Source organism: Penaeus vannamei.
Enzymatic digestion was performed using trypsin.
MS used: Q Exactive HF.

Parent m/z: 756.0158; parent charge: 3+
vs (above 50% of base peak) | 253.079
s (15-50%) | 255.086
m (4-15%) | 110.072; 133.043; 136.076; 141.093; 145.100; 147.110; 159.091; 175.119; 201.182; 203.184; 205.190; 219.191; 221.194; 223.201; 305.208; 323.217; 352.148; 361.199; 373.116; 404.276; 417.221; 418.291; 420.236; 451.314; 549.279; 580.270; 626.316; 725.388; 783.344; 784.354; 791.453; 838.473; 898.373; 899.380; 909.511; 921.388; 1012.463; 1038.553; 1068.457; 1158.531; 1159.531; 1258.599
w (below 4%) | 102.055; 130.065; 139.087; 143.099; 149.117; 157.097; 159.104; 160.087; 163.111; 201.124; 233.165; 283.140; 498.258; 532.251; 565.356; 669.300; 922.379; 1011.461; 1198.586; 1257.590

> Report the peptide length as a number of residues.
Peptide length = 15 residues.

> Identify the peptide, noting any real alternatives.
[iTRAQ8plex]-DEPC[Carbamidomethyl]DFC[Carbamidomethyl]EAIVQHWR
Assignment confidence: confident

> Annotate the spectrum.
175.12 is y1; 361.20 is y2; 498.26 is y3; 626.32 is y4; 725.39 is y5; 838.47 is y6; 909.51 is y7; 1038.55 is y8; 1198.59 is y9; 420.24 is b1; 549.28 is b2; 921.39 is b5; 1068.46 is b6; 373.12 is int. PC[Carbamidomethyl]D; 102.06 is immonium E; 110.07 is immonium H; 133.04 is immonium C(cam); 159.09 is immonium W